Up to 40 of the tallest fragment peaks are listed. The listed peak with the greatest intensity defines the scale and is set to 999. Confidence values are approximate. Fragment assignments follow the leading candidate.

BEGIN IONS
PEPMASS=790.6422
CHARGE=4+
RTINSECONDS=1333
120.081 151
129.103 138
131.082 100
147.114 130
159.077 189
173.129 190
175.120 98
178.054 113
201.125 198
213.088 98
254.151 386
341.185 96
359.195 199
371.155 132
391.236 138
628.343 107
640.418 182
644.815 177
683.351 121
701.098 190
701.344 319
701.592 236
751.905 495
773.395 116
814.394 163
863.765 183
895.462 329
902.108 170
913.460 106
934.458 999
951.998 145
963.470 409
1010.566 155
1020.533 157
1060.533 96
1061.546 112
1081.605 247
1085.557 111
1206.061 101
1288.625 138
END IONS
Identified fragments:
mz,ion
147.114,y1+ +K
391.236,y3+ +PF
751.905,y14++
895.462,y17++ +TAD
951.998,y18++ +I
1020.533,y19++ +H
863.765,y24+++
902.108,y25+++ +D
934.458,y26+++ +P
963.470,y27+++ +S
159.077,b2+ +AS
359.195,b4+ +LS
129.103,y1-H2O+
254.151,b3-H2O+
341.185,b4-H2O+
131.082,a2+
173.129,int SL-CO
201.125,int SL
213.088,int PD
120.081,F immonium
Ranked matches:
1) ASLSPDASDFEHITADTPSRPLSATSNPFK - good
Monoisotopic mass: 3158.5156 Da
Precursor error: +7.6 ppm
Explained intensity: 62%
Cleavages seen: 11 of 29
From protein: Cytospin-B (Specc1, Q5SXY1)
Position in protein: 321-350
Neutral mass: 3158.540 Da
Order taken from the database: A1-S2, A7-E11, T14-D16, T17-N27, P28-F29

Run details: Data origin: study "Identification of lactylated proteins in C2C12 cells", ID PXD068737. Organism(s): Mus musculus. Experimental condition: strain: C2C12; material: cells; treatment: lactate; dose: 50 mM; extract: anti-lactyl-lysine immunoprecipitation. For digestion, trypsin was used. The instrument in this experiment was Orbitrap Exploris 480; ions were fragmented by HCD.